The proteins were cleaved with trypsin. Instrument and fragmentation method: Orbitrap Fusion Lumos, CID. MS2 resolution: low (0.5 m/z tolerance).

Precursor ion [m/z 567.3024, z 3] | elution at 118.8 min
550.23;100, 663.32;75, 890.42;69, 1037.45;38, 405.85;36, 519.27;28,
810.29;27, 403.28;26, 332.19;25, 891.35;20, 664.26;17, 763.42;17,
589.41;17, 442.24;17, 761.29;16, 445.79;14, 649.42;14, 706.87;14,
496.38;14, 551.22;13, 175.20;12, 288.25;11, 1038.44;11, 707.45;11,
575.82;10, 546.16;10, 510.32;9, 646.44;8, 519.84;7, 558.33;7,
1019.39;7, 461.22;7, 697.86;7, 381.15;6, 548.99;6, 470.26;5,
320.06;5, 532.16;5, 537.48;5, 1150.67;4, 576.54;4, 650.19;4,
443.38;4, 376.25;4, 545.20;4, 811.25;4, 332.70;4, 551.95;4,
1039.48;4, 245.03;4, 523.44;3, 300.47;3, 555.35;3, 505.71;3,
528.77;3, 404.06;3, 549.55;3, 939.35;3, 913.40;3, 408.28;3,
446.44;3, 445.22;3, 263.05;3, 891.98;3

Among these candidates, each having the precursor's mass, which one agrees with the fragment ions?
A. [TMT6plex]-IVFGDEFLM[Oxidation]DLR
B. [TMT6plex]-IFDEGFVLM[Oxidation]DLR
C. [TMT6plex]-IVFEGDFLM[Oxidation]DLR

Candidate A, [TMT6plex]-IVFGDEFLM[Oxidation]DLR. Matched b and y ion counts: 17 for A, 8 for B and 13 for C.

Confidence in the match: very strong, 99%
Identified fragments: [(175.20, "y1"), (288.25, "y2"), (403.28, "y3"), (550.23, "y4"), (663.32, "y5"), (332.19, "y5(2+)"), (810.29, "y6"), (405.85, "y6(2+)"), (939.35, "y7"), (470.26, "y7(2+)"), (442.24, "b2"), (589.41, "b3"), (646.44, "b4"), (761.29, "b5"), (890.42, "b6"), (445.79, "b6(2+)"), (1037.45, "b7"), (1150.67, "b8"), (575.82, "b8(2+)"), (649.42, "b9(2+)"), (706.87, "b10(2+)"), (763.42, "b11(2+)"), (532.16, "y4-18"), (510.32, "b7-18(2+)"), (697.86, "b10-18(2+)"), (443.38, "b2 13C"), (551.22, "y4 13C"), (664.26, "y5 13C"), (811.25, "y6 13C"), (891.35, "b6 13C"), (1038.44, "b7 13C")]